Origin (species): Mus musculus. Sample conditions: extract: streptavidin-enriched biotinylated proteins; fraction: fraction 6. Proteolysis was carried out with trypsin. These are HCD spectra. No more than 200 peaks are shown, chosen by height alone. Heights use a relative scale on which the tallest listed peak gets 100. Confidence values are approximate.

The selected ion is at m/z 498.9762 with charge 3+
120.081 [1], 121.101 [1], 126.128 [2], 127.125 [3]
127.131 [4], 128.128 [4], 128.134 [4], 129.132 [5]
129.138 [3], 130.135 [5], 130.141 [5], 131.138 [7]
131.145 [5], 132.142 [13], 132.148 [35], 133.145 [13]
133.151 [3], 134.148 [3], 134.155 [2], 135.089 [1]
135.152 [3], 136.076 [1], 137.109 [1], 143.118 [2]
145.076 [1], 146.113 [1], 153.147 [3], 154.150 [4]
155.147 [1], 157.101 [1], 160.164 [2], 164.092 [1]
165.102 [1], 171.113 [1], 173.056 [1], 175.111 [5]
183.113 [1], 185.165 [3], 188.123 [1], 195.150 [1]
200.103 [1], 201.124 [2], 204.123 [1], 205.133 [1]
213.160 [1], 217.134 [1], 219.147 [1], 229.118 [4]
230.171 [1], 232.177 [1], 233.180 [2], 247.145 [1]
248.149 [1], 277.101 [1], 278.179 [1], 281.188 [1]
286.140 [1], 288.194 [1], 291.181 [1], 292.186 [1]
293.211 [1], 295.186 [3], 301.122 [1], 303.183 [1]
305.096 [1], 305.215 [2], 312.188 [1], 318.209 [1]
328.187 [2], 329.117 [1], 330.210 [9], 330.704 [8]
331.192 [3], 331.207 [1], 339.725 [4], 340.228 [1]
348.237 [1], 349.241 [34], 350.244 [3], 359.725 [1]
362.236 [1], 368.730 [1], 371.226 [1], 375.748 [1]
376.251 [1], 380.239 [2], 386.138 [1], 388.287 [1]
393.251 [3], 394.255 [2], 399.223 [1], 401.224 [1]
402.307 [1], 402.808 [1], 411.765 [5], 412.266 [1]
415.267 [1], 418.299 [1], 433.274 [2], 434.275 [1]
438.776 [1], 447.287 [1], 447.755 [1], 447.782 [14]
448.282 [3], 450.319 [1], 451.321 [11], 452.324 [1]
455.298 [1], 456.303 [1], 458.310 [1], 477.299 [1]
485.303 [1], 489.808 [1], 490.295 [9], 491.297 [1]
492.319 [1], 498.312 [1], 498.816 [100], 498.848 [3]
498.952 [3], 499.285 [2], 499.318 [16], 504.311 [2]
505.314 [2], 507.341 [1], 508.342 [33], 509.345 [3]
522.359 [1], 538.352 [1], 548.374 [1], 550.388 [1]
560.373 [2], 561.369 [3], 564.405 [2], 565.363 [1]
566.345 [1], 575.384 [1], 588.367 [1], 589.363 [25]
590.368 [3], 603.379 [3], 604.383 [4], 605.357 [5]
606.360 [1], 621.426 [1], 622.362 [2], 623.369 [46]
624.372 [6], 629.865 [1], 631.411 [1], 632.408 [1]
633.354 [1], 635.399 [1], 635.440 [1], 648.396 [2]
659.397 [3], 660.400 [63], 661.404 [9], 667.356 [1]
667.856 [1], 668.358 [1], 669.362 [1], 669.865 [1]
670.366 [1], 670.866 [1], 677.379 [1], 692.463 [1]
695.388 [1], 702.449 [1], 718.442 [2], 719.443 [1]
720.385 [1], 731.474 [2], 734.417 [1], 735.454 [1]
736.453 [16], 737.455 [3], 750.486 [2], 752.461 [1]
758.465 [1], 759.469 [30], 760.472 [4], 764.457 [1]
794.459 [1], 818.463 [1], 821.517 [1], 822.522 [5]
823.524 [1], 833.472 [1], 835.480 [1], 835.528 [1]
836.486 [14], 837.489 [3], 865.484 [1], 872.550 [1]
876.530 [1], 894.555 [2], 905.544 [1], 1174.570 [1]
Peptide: (tmtpro)-GAGVAVLDGK(tmtpro) - 0.99
Intensity explained: 54%; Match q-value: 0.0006; Source protein: Influenza virus NS1A-binding protein homolog (Ivns1abp, Q920Q8); Residues: 551-560; Species: Mus musculus; Residues whose order the peaks leave open: none
Ion assignments:
b5: 660.400
y3: 623.369
reporter ion: 132.148
y2: 508.342
b6: 759.469
b4: 589.363
y4: 736.453
reporter ion: 133.145
reporter ion: 132.142
y1: 451.321
b3: 490.295
b5 iso1: 661.404
reporter ion: 131.138
y3 iso1: 624.372
reporter ion: 131.145
y3-H2O: 605.357
reporter ion: 130.141
reporter ion: 129.132
reporter ion: 130.135
b6 iso1: 760.472
reporter ion: 128.128
reporter ion: 127.131
LD internal: 229.118
reporter ion: 128.134
b4 iso1: 590.368
reporter ion: 134.148
reporter ion: 133.151
y2 iso1: 509.345
reporter ion: 135.152
a4: 561.369
VL-CO internal: 185.165
y4 iso1: 737.455
reporter ion: 127.125
reporter ion: 129.138
VA-CO internal: 143.118
y4-H2O: 718.442
reporter ion: 134.155
cleaved tag: 305.215
a6: 731.474
reporter ion: 126.128
LD-CO internal: 201.124
b2: 433.274
VLD internal: 328.187
a5: 632.408
VL internal: 213.160
VA internal: 171.113
y1 iso1: 452.324
b1: 362.236
b3 iso1: 491.297
y4++: 368.730
y5: 835.528
y4-H2O++: 359.725
y3-H2O iso1: 606.360
b7: 872.550
AVLD internal: 399.223
b2 iso1: 434.275
LDG internal: 286.140
y3-H2O++: 303.183
y3++: 312.188
b2-H2O: 415.267
DG internal: 173.056
y4-H2O iso1: 719.443